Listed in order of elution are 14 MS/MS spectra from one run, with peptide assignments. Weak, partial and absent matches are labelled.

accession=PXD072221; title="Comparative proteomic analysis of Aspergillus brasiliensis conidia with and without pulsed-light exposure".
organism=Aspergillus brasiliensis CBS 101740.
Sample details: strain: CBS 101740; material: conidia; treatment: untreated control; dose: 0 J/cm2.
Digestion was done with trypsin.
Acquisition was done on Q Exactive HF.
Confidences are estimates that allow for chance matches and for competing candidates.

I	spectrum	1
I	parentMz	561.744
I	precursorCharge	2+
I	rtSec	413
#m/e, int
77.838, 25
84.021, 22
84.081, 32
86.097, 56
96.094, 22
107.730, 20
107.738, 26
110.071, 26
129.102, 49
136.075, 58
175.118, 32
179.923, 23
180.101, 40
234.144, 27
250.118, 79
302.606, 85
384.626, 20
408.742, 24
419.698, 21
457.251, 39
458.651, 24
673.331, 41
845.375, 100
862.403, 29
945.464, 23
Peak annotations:
m/z 845.375: y8+
m/z 250.118: a2+
m/z 136.075: Imm-Y
m/z 673.331: y6+
m/z 457.251: y4+
m/z 175.118: y1+
Call: NYGDSEGQPR
How sure: 90%

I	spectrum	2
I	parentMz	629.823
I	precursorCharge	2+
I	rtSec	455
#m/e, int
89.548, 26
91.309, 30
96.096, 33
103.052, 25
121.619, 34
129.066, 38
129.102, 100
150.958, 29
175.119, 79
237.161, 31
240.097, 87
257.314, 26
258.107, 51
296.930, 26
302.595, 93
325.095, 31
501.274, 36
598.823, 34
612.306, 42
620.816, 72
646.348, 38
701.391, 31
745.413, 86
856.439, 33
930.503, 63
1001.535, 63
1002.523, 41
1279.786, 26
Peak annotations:
m/z 240.097: b2-H2O+
m/z 745.413: y6+
m/z 175.119: y1+
m/z 620.816: parent-H2O++
m/z 930.503: y8+
m/z 1001.535: y9+
m/z 258.107: b2+
m/z 646.348: y5+
m/z 129.066: int(AG)
m/z 501.274: y9++
m/z 856.439: y7-NH3+
Call: EQAGQVEDKVR
How sure: 99%

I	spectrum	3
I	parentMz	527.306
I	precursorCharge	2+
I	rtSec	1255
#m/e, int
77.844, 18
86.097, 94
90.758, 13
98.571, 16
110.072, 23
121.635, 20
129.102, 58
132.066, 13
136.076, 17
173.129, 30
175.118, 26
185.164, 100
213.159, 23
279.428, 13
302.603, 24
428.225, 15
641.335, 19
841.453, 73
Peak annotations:
m/z 185.164: a2+
m/z 86.097: Imm-L/I
m/z 841.453: y8+
m/z 129.102: y1-H2O+
m/z 110.072: Imm-H
m/z 213.159: b2+
m/z 641.335: y6+
m/z 428.225: y4+
Call: VISINVSGHK
How sure: 90%

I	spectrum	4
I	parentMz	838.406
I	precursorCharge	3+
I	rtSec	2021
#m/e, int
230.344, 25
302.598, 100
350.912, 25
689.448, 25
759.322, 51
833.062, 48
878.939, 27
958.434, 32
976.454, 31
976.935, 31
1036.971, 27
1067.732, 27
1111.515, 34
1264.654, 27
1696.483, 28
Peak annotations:
m/z 759.322: b6+
m/z 1111.515: b19-NH3++
m/z 958.434: b8+
m/z 976.454: b16++
m/z 1264.654: y11+
Call: ERQETDAQYQFADRVNISSQK
How sure: 60%

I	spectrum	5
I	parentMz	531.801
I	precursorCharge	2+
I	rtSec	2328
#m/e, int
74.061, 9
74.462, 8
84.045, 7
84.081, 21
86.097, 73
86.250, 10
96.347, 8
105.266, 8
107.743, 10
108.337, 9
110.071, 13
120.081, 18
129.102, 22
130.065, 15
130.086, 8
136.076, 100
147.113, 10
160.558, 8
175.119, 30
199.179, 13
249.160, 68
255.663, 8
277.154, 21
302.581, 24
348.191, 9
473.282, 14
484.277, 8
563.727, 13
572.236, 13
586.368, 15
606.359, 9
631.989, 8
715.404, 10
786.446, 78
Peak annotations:
m/z 136.076: Imm-Y
m/z 786.446: y7+
m/z 86.097: Imm-L/I
m/z 249.160: a2+
m/z 175.119: y1+
m/z 277.154: b2+
m/z 586.368: y5+
m/z 473.282: y4+
m/z 715.404: y6+
m/z 348.191: b3+
m/z 84.045: Imm-E-H2O
Call: YIAELAVQR
How sure: 99%

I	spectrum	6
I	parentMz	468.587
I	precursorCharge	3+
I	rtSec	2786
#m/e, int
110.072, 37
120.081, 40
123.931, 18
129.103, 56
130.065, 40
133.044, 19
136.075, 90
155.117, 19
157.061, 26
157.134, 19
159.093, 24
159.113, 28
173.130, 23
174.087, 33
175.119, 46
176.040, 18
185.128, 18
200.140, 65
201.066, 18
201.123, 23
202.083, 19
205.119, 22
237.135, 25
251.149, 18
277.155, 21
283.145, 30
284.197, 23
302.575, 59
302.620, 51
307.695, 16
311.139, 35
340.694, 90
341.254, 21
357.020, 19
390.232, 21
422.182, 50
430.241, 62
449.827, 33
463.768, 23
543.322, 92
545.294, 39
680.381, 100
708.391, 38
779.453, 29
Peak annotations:
m/z 680.381: y6+
m/z 543.322: y5+
m/z 340.694: y6++
m/z 136.075: Imm-Y
m/z 430.241: y4+
m/z 175.119: y1+
m/z 120.081: Imm-F
m/z 545.294: y9++
m/z 110.072: Imm-H
m/z 311.139: int(YF)
m/z 174.087: a2+
m/z 283.145: int(YF-CO)
m/z 779.453: y7+
m/z 237.135: int(VH)
m/z 201.123: int(SI)
m/z 463.768: y8++
m/z 173.130: int(SI-CO)
m/z 277.155: int(IY)
m/z 390.232: y7++
m/z 202.083: b2+
m/z 251.149: int(HL)
Call: NSIYFVHLSAPR
How sure: 99%

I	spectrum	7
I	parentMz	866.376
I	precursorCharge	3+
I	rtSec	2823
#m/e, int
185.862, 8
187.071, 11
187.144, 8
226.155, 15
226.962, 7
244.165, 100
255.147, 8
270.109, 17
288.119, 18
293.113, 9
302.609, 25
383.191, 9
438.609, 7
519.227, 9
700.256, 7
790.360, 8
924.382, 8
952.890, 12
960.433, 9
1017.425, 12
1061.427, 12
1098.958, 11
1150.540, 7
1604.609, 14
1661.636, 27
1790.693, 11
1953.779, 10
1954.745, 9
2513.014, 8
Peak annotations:
m/z 244.165: y2+
m/z 288.119: b3+
m/z 270.109: b3-H2O+
m/z 226.155: y2-H2O+
m/z 1017.425: y18++
m/z 952.890: y17++
m/z 1098.958: y19++
m/z 187.071: b2+
m/z 519.227: y4+
m/z 383.191: b4-H2O+
m/z 293.113: int(YE)
m/z 924.382: y16++
m/z 790.360: y6+
Call: GETLYEGPTDDDC(cam)AIGIRDC(cam)DPK
How sure: 90%

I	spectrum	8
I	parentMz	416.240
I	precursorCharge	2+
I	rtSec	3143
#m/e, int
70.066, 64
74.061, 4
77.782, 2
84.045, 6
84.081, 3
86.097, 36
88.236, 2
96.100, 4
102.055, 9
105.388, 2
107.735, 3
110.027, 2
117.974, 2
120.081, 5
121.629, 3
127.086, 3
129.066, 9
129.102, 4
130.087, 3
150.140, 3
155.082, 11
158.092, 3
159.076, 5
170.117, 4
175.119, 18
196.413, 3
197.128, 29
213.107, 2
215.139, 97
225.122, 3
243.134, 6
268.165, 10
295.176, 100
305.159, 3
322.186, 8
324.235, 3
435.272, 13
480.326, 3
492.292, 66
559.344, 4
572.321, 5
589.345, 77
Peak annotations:
m/z 295.176: y5++
m/z 215.139: a2+
m/z 589.345: y5+
m/z 492.292: y4+
m/z 70.066: Imm-P
m/z 86.097: Imm-L/I
m/z 175.119: y1+
m/z 435.272: y3+
m/z 155.082: int(PG)
m/z 268.165: int(IPG)
m/z 102.055: a1+
m/z 322.186: y2+
m/z 84.045: Imm-E-H2O
m/z 243.134: b2+
m/z 120.081: Imm-F
m/z 572.321: y5-NH3+
m/z 127.086: int(PG-CO)
m/z 305.159: y2-NH3+
m/z 225.122: b2-H2O+
m/z 158.092: y1-NH3+
Call: EIPGLFR
How sure: 99%

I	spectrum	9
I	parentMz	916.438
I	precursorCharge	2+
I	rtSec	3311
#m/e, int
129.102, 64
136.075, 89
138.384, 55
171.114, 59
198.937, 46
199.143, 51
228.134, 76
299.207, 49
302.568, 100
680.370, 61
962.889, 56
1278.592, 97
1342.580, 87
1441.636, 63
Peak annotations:
m/z 136.075: Imm-Y
m/z 1342.580: y13+
m/z 228.134: b3+
m/z 680.370: y6+
m/z 171.114: b2+
Call: AVGVYSGGM(ox)DQAASIFSR
How sure: 60%

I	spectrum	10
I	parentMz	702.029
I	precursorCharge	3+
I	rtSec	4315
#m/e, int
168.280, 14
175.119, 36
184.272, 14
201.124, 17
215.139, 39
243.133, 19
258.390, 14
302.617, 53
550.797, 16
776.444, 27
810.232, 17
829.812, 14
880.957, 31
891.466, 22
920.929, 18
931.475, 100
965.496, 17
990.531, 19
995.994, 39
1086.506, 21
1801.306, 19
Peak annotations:
m/z 931.475: y17++
m/z 215.139: a2+
m/z 995.994: y18++
m/z 175.119: y1+
m/z 880.957: y16++
m/z 776.444: y7+
m/z 891.466: y8+
m/z 990.531: y9+
m/z 243.133: b2+
m/z 965.496: b18++
Call: IETGSNIRQDVDAFLAQAR
How sure: 90%

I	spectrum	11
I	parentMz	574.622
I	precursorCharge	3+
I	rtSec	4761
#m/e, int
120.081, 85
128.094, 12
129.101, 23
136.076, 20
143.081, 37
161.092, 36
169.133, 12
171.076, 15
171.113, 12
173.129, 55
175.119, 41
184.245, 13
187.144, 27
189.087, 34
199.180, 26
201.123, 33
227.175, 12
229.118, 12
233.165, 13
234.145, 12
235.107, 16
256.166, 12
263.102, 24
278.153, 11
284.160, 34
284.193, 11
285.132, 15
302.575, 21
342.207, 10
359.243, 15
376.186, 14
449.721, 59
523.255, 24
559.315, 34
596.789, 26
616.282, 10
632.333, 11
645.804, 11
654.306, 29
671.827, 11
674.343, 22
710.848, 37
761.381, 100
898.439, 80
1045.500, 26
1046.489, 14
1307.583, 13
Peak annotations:
m/z 761.381: y7+
m/z 120.081: Imm-F
m/z 898.439: y8+
m/z 449.721: y8++
m/z 175.119: y1+
m/z 710.848: y12++
m/z 161.092: a2+
m/z 559.315: y5+
m/z 284.160: b3-H2O+
m/z 189.087: b2+
m/z 201.123: int(LD-CO)
m/z 654.306: y11++
m/z 1045.500: y9+
m/z 596.789: y10++
m/z 199.180: int(LL-CO)
m/z 523.255: y9++
m/z 263.102: int(DF)
m/z 674.343: y6+
m/z 235.107: int(DF-CO)
m/z 359.243: y3+
m/z 285.132: int(FH)
m/z 171.076: b2-H2O+
m/z 376.186: int(LDF)
m/z 1307.583: y11+
m/z 229.118: int(LD)
m/z 227.175: int(LL)
m/z 645.804: y11-NH3++
m/z 342.207: y3-NH3+
Call: STLLDFFHSDAEALR
How sure: 99%

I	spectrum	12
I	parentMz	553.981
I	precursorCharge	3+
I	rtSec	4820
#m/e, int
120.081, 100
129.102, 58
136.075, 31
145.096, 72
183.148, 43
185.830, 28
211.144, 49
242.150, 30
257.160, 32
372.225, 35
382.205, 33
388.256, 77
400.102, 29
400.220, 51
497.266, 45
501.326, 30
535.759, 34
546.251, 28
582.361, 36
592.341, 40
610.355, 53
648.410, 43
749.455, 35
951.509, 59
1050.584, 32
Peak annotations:
m/z 120.081: Imm-F
m/z 388.256: y3+
m/z 145.096: a2+
m/z 951.509: y8+
m/z 129.102: y1-H2O+
m/z 610.355: b7+
m/z 400.220: b5+
m/z 211.144: int(LP)
m/z 497.266: b6+
m/z 183.148: int(LP-CO)
m/z 648.410: y5+
m/z 592.341: b7-H2O+
m/z 582.361: a7+
m/z 749.455: y6+
m/z 372.225: a5+
m/z 382.205: b5-H2O+
m/z 1050.584: y9+
m/z 257.160: y2-H2O+
m/z 242.150: int(LQ)
Call: TAGGLPLVSDTFLLQK
How sure: 90%

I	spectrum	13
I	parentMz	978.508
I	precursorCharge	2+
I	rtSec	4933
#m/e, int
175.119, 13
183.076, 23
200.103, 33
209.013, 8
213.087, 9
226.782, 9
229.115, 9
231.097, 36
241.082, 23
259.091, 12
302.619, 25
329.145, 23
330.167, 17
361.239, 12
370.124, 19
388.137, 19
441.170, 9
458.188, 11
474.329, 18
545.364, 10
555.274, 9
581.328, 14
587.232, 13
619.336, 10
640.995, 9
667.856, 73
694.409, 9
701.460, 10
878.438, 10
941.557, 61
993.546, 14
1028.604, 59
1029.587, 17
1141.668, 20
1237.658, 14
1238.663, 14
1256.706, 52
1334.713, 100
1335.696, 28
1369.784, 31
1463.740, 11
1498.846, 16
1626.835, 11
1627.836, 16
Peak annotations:
m/z 941.557: y9+
m/z 1028.604: y10+
m/z 1256.706: y12+
m/z 231.097: int(EE-CO)
m/z 200.103: b2+
m/z 1369.784: y13+
m/z 329.145: b3+
m/z 183.076: b2-NH3+
m/z 241.082: int(EE-H2O)
m/z 1141.668: y11+
m/z 388.137: int(EEE)
m/z 370.124: int(EEE-H2O)
m/z 474.329: y4+
m/z 1498.846: y14+
m/z 581.328: int(PDALAL)
m/z 587.232: b5+
m/z 361.239: y3+
m/z 259.091: int(EE)
m/z 458.188: b4+
m/z 545.364: y5+
m/z 441.170: b4-NH3+
m/z 213.087: int(PD)
Call: AQEEEIDLSPDALALLTK
How sure: 99%

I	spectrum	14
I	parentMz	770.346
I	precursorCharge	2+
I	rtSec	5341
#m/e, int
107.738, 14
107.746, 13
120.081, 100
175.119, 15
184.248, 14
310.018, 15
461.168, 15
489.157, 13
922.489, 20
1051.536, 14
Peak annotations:
m/z 120.081: Imm-F
m/z 922.489: y8+
m/z 461.168: a4+
m/z 1051.536: y9+
m/z 489.157: b4+
Call: (pyro)-QDDFEFDILDATK
How sure: 60%